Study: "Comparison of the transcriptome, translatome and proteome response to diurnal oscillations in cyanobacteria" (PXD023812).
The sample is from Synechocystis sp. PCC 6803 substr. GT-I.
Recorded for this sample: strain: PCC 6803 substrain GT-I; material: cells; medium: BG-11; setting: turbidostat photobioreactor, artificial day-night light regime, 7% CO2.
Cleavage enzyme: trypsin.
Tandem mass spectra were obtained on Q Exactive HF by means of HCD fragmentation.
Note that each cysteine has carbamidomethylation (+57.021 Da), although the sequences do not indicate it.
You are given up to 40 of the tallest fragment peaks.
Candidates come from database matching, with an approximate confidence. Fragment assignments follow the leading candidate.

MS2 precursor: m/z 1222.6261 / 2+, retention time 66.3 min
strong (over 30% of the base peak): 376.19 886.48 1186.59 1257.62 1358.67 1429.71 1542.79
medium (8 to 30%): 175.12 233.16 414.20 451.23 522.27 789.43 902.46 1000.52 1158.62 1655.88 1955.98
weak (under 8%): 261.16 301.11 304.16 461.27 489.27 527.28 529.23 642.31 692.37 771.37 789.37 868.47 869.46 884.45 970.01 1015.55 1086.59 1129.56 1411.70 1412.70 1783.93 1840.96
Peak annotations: y1 175.12 | y2 304.16 | y3 451.23 | y4 522.27 | y6 692.37 | y7 789.43 | y8 886.48 | y9 1000.52 | y10 1129.56 | y11 1186.59 | y12 1257.62 | y13 1358.67 | y14 1429.71 | y15 1542.79 | y16 1655.88 | y17 1783.93 | y18 1840.96 | y19 1955.98 | b2 261.16 | b3 376.19 | b4 489.27 | b8 902.46 | b9 1015.55 | b10 1086.59 | y8-H2O 868.47 | y8-NH3 869.46 | y14-H2O 1411.70 | b7-H2O 771.37 | b8-H2O 884.45 | a2 233.16 | a4 461.27 | internal-N(deam)GQ 301.11 | internal-LN(deam)GQ 414.20 | y14-H2O M+1 1412.70
What it could be:
* FLDLN(deam)GQLLATAGENPPGLAFER - 98%
Modified residues: deamidation on N5
Error: -0.3 ppm
Backbone bonds with an ion: 20 of 22
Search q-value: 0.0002
Residues whose order the peaks leave open: F1-L2, G18-L19